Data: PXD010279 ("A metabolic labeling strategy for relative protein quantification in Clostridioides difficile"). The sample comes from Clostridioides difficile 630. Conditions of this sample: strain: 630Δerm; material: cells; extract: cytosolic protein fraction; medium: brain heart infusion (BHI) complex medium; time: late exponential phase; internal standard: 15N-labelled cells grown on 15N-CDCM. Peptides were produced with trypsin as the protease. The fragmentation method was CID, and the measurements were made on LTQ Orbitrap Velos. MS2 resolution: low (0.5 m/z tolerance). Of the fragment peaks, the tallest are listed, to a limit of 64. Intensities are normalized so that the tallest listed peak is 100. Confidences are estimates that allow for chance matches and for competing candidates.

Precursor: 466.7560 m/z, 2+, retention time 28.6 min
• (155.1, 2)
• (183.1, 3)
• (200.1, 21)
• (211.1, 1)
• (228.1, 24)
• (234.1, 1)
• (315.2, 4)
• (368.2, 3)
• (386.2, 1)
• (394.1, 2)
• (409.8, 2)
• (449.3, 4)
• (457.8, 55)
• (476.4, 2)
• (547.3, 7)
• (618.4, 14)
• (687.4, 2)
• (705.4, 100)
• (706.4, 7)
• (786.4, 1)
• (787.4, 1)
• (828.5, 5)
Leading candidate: NLSAAELSK
Reliability: secure
Explained intensity: 92%; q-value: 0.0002; Protein match: Transglutaminase-like domain-containing protein (CD630_11560, Q18B20); Protein positions: 320-328; Organism: Clostridioides difficile; Measured neutral mass: 931.497 Da
Interpreted peaks:
547.3  y5+
618.4  y6+
705.4  y7+
409.8  y8++
228.1  b2+
315.2  b3+
386.2  b4+
786.4  b8+
211.1  b2-NH3+
368.2  b4-H2O+
200.1  a2+
457.8  parent-H2O++
706.4  y7+ iso1